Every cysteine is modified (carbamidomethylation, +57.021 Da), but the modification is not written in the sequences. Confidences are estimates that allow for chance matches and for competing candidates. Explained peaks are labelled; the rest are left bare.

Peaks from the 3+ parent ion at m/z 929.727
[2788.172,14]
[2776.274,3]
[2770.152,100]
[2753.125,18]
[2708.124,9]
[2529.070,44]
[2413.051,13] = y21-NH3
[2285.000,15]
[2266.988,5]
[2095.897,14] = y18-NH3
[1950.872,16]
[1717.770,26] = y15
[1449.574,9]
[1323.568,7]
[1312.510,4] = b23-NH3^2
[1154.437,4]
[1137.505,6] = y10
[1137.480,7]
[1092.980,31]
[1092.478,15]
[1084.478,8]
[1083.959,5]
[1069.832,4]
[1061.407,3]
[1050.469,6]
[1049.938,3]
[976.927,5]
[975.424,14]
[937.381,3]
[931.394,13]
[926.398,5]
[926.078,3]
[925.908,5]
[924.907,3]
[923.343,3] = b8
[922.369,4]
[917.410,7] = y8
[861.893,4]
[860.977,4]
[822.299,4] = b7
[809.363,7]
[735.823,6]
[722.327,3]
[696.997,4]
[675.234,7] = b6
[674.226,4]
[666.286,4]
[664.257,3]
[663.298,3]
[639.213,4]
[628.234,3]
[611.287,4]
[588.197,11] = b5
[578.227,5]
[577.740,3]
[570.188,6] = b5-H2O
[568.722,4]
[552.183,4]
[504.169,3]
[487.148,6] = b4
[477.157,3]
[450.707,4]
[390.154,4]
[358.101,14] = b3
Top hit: (pyro)-QMDETSFTM(ox)TFFGQGYSHGTCVEK
How sure: probable
Share of listed intensity explained: 20%
Backbone bonds with an ion: 9 of 23
Species: Mus musculus

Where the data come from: The sample is from Mus musculus. The sample: material: sperm from caudal epididymis; time: 8 weeks old; multiplexed genotypes: Tmem232 knockout and wild type. Proteolytic enzyme: trypsin. Source instrument: timsTOF Pro. Fragment m/z values are singly charged equivalents where a charge could be assigned, and as recorded otherwise.